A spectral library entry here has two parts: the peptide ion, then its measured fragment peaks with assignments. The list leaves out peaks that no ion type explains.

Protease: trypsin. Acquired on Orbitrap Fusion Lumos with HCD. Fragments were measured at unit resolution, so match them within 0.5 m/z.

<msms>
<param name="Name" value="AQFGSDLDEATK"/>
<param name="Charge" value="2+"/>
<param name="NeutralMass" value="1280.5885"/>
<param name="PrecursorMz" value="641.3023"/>
<peak_list>
<p mz="172.10" intensity="34" ion="a2"/>
<p mz="183.09" intensity="291" ion="b2-NH3"/>
<p mz="200.11" intensity="545" ion="b2"/>
<p mz="248.16" intensity="69" ion="y2"/>
<p mz="319.26" intensity="91" ion="y3 or a3"/>
<p mz="347.22" intensity="47" ion="b3"/>
<p mz="430.33" intensity="48" ion="y4-H2O"/>
<p mz="448.29" intensity="128" ion="y4"/>
<p mz="563.28" intensity="135" ion="y5"/>
<p mz="564.34" intensity="37" ion="y5 isotope"/>
<p mz="596.94" intensity="106" ion="y11-H2O(2+)"/>
<p mz="676.45" intensity="150" ion="y6"/>
<p mz="677.41" intensity="35" ion="y6 isotope"/>
<p mz="791.43" intensity="111" ion="y7"/>
<p mz="792.48" intensity="42" ion="y7 isotope"/>
<p mz="878.49" intensity="153" ion="y8"/>
<p mz="879.45" intensity="75" ion="y8 isotope"/>
<p mz="917.48" intensity="58" ion="y9-H2O"/>
<p mz="935.47" intensity="582" ion="y9"/>
<p mz="936.47" intensity="236" ion="y9 isotope"/>
<p mz="1064.56" intensity="86" ion="y10-H2O"/>
<p mz="1082.55" intensity="999" ion="y10"/>
<p mz="1083.52" intensity="526" ion="y10 isotope"/>
<p mz="1193.58" intensity="113" ion="y11-NH3"/>
<p mz="1194.54" intensity="41" ion="y11-NH3 isotope"/>
</peak_list>
</msms>
Estimated probability: 0.99